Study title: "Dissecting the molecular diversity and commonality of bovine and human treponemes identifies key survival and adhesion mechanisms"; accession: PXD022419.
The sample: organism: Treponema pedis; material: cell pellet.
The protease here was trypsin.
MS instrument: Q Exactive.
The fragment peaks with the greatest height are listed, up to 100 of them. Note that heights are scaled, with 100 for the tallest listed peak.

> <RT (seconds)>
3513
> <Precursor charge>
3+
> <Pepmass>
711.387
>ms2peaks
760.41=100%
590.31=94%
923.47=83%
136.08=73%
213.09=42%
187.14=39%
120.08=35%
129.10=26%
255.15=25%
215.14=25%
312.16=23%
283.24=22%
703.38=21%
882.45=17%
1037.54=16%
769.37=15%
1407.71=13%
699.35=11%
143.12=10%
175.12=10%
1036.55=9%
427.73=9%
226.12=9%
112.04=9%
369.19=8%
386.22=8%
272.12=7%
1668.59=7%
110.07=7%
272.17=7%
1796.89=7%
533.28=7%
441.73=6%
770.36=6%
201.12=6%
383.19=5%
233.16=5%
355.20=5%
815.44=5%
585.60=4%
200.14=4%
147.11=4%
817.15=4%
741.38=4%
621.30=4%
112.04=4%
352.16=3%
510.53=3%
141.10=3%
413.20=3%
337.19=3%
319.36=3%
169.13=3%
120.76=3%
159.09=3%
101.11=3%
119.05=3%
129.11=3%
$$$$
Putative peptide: ITPDVAKEEILYGIGFNPR
Confidence in the match: 99%
Elemental formula: C98H154N24O29
Matched intensity: 72%
Bonds covered: 12 of 18
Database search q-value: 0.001
Source protein: Serine--tRNA ligase (serS, S6A8Q3)
Protein positions: 193-211
Neutral mass: 2131.139 Da
Cleavage: one end was not made by the enzyme
Interpreted peaks:
imm(K)	101.11
imm(F)	120.08
imm(R)	129.11
imm(Y)	136.08
y1	175.12
a2	187.14
int AK	200.14
int PD	213.09
b2	215.14
y2-NH3	255.15
y2	272.17
int PDV	312.16
y3-NH3	369.19
int PDVA	383.19
y3	386.22
int TPDV	413.20
b8^2	427.73
y4	533.28
y5	590.31
y6	703.38
y7	760.41
y8	923.47
y9	1036.55
y12	1407.71